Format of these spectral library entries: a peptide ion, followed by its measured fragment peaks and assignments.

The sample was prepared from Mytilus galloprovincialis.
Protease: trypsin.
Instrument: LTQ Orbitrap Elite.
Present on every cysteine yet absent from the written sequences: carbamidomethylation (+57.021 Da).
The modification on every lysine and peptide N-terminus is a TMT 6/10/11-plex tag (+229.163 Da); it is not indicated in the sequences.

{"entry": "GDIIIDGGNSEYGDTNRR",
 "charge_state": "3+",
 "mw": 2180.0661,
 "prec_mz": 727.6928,
 "moz": [1454.7253, 2181.0576, 1299.6044, 1325.5748, 253.2532, 628.3835, 1297.5996, 546.3065, 2024.9478, 322.1855, 875.4614, 515.2995, 230.1688, 580.2697, 251.2460, 255.2471, 175.1179, 255.2593, 1133.5439, 257.2538, 259.2600, 856.4933, 261.2674, 1410.6980, 402.2163, 1004.5050, 1437.6984, 659.3889, 881.4194, 1124.5121, 1225.5652, 259.2725, 864.3901, 1779.8560, 1296.6006, 701.3263, 305.1589, 741.4677, 2022.9412, 331.2161],
 "int": [100, 25, 15, 13, 12, 11, 11, 11, 10, 9, 9, 8, 8, 8, 8, 8, 8, 7, 7, 7, 6, 6, 6, 6, 5, 5, 4, 4, 4, 4, 4, 4, 3, 3, 3, 3, 3, 3, 2, 2],
 "ion": ["", "parent", "", "y12", "", "b4", "", "y4", "", "", "", "b3", "tag ion", "", "", "", "y1", "", "", "", "", "b6", "", "", "b2", "", "", "", "y7", "", "", "", "y7-NH3", "y16", "", "y6-NH3", "", "b5", "", "y2"]}
Certainty: very high